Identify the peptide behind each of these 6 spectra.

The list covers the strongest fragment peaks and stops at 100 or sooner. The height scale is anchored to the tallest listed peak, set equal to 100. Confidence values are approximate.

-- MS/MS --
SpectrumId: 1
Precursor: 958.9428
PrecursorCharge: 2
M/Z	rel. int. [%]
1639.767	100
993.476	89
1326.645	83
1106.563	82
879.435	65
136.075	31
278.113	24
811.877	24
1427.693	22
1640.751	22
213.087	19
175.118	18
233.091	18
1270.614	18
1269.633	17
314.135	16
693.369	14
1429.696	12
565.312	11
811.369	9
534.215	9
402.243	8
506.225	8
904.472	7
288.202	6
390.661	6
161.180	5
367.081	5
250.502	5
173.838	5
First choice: YNPDTGYLNGEQYNIR
Confidence in the match: 99%
Other candidates: -
Elemental formula: C84H121N23O29
Organism: Flavobacterium johnsoniae
Peak annotations: {"175.12": "y1 +R", "288.20": "y2 +I", "402.24": "y3 +N", "565.31": "y4 +Y", "693.37": "y5 +Q", "879.44": "y7 +GE", "993.48": "y8 +N", "1106.56": "y9 +L", "1269.63": "y10 +Y", "1326.65": "y11 +G", "1427.69": "y12 +T", "1639.77": "y14 +PD", "278.11": "b2 +YN", "811.37": "y14-H2O^2", "811.88": "y14-NH3^2", "213.09": "PD internal", "314.14": "PDT internal", "136.08": "immonium Y"}

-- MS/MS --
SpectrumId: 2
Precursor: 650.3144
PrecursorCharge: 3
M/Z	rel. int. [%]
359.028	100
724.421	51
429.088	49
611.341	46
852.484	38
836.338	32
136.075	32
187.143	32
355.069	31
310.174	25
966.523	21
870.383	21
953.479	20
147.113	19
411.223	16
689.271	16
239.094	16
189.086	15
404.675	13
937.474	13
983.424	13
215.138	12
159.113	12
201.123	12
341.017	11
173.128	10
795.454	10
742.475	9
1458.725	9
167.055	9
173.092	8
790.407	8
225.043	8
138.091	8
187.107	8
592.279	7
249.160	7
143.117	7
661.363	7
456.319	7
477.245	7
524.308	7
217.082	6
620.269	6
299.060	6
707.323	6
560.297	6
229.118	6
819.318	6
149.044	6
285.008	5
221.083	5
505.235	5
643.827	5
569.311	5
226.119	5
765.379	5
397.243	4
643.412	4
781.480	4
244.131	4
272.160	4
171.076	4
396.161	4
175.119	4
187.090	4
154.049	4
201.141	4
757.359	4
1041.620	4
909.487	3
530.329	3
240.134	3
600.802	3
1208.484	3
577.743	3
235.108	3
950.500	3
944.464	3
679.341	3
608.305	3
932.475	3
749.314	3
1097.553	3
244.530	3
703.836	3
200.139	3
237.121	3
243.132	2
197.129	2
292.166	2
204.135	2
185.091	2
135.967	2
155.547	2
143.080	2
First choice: SEDKNDFFNGALSLTYK
Confidence in the match: 99%
Other candidates: -
Elemental formula: C87H129N21O30
Organism: Flavobacterium johnsoniae
Peak annotations: {"147.11": "y1 +K", "310.17": "y2 +Y", "411.22": "y3 +T", "524.31": "y4 +L", "611.34": "y5 +S", "724.42": "y6 +L", "795.45": "y7 +A", "852.48": "y8 +G", "966.52": "y9 +N", "217.08": "b2 +SE", "689.27": "b6", "836.34": "b7 +F", "983.42": "b8 +F", "577.74": "b10^2 +NG", "292.17": "y2-H2O", "679.34": "y12-H2O^2", "819.32": "b7-NH3", "1208.48": "b11-NH3", "189.09": "a2", "272.16": "ALS internal", "136.08": "immonium Y"}

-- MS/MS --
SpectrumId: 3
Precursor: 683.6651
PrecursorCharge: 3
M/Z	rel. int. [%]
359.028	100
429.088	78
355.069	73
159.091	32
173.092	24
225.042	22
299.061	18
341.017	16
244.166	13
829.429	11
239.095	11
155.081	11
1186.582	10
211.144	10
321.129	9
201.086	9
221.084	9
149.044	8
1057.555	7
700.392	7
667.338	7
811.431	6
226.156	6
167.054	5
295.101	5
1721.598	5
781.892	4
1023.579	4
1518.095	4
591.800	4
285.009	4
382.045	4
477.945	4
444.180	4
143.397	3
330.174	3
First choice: AEWTDLFEDIENDVKPK
Confidence in the match: 90%
Other candidates: -
Elemental formula: C92H137N21O32
Organism: Flavobacterium johnsoniae
Peak annotations: {"244.17": "y2 +PK", "700.39": "y6", "829.43": "y7 +E", "1057.56": "y9 +DI", "1186.58": "y10 +E", "667.34": "y11^2 +F", "201.09": "b2 +AE", "226.16": "y2-H2O", "811.43": "y7-H2O", "173.09": "a2", "159.09": "immonium W"}

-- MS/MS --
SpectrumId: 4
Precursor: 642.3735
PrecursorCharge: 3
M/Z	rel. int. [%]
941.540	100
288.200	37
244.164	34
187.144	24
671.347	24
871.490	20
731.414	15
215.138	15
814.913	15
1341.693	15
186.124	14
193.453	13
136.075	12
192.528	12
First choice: LIDKSSNILPLTVQDLR
Confidence in the match: 90%
Other candidates: -
Elemental formula: C85H149N23O27
Organism: Flavobacterium johnsoniae
Peak annotations: {"288.20": "y2 +LR", "731.41": "y6", "941.54": "y8 +PL", "871.49": "b8", "187.14": "LT-CO internal", "215.14": "LT internal"}

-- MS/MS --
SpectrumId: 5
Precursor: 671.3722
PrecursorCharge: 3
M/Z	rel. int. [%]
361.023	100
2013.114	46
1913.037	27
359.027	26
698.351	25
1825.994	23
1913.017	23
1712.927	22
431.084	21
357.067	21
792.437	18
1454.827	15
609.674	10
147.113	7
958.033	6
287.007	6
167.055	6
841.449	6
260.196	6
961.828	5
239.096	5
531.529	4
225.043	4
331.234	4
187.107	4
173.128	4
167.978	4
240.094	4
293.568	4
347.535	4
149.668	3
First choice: VSLEEKRPQAELTAEALK
Confidence in the match: 90%
Other candidates: -
Elemental formula: C87H150N24O30
Organism: Flavobacterium johnsoniae
Peak annotations: {"147.11": "y1 +K", "260.20": "y2 +L", "331.23": "y3 +A", "1454.83": "y13", "792.44": "y14^2 +E", "1712.93": "y15 +E", "1825.99": "y16 +L", "1913.04": "y17 +S", "187.11": "b2 +VS", "841.45": "b15^2"}

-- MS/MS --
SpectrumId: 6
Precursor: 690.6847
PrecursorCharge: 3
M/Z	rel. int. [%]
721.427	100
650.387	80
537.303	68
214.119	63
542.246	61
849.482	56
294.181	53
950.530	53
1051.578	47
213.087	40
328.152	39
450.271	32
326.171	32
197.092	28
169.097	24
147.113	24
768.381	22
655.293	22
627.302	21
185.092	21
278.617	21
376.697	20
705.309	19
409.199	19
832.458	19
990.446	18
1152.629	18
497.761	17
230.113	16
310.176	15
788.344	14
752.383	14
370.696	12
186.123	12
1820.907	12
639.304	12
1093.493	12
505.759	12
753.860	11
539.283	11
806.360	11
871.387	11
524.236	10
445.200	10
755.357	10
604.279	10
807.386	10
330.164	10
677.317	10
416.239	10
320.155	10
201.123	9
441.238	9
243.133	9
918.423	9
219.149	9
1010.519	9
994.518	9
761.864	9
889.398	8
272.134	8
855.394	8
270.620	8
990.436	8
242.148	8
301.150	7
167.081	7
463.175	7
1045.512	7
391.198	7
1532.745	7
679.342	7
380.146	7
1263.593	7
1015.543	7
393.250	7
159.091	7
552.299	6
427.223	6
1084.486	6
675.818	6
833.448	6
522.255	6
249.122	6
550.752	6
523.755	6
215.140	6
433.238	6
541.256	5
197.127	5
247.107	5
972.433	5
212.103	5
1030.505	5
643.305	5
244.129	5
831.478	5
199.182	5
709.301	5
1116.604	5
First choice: VNPDLTDYTTTQALSGVFK
Confidence in the match: 99%
Other candidates: -
Elemental formula: C92H144N22O32
Peak annotations: {"147.11": "y1 +K", "294.18": "y2 +F", "393.25": "y3 +V", "197.13": "y3^2", "450.27": "y4 +G", "537.30": "y5 +S", "650.39": "y6 +L", "721.43": "y7 +A", "849.48": "y8 +Q", "950.53": "y9 +T", "1051.58": "y10 +T", "1152.63": "y11 +T", "214.12": "b2 +VN", "539.28": "b5 +PDL", "755.36": "b7 +TD", "918.42": "b8 +Y", "831.48": "y8-H2O", "832.46": "y8-NH3", "416.24": "y8-H2O^2", "197.09": "b2-NH3", "522.26": "b5-NH3", "186.12": "a2", "185.09": "PD-CO internal", "201.12": "LS internal", "212.10": "NP internal", "213.09": "PD internal", "215.14": "LT internal", "230.11": "TQ internal", "244.13": "SGV internal", "301.15": "TQA internal", "326.17": "PDL internal", "330.16": "DLT internal", "380.15": "TDY internal", "391.20": "SGVF internal", "542.25": "PDLTD internal", "705.31": "PDLTDY internal"}

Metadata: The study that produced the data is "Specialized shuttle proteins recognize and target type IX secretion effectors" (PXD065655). The material is from Flavobacterium johnsoniae. The study asks which PorP/SprF-like shuttle proteins recognize Type B C-terminal domains (CTDs) of type IX secretion substrates in Flavobacterium johnsoniae. Strains producing sfGFP fused to various CTDs, or periplasmic sfGFP as a control, were cross-linked and anti-GFP pull-downs were analysed by label-free quantitative proteomics, with three biological replicates each injected three times. Cells cross-linked with DSSO, lysed in DDM, anti-GFP agarose pull-down, short SDS-PAGE stacking, in-gel trypsin digest; nanoLC C18 50 cm, Q Exactive Plus, data-dependent top-10 HCD, label-free quantification. The protein sample was treated with trypsin for digestion. These spectra were measured on Q Exactive Plus. Peaks come from MaxQuant's processed lists, in which most multiply charged fragments are given as 1+.